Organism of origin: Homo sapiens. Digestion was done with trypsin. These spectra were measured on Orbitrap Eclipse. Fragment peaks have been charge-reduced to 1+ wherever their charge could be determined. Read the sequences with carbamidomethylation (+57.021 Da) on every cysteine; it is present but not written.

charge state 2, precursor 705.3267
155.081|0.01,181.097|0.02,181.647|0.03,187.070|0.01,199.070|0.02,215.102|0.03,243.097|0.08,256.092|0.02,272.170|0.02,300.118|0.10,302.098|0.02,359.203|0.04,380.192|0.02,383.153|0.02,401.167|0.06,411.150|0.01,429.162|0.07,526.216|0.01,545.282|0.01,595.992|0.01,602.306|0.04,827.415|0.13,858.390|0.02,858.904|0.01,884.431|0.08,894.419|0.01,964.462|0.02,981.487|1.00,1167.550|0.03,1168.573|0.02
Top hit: [Delta:H(2)C(2)]-TDGEPGPQGWSPR
How sure: 0.85
Modifications: an acetaldehyde adduct on the N-terminus
Matched intensity: 91%
Cleavages seen: 9 of 12
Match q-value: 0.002
Protein match: dCTP pyrophosphatase 1 (DCTPP1, Q9H773)
Organism: Homo sapiens
Neutral mass: 1408.639 Da
Residues whose order the peaks leave open: T1-D2, P7-Q8, P12-R13
What each peak is:
- 155.081: internal-PG
- 187.070: internal-GE
- 215.102: a2
- 243.097: b2
- 272.170: y2
- 300.118: b3
- 302.098: internal-DGE
- 359.203: y3
- 380.192: internal-PGPQ
- 401.167: a4
- 411.150: b4-H2O
- 429.162: b4
- 526.216: b5
- 545.282: y4
- 602.306: y5
- 827.415: y7
- 884.431: y8
- 964.462: y9-NH3
- 981.487: y9
- 1167.550: y11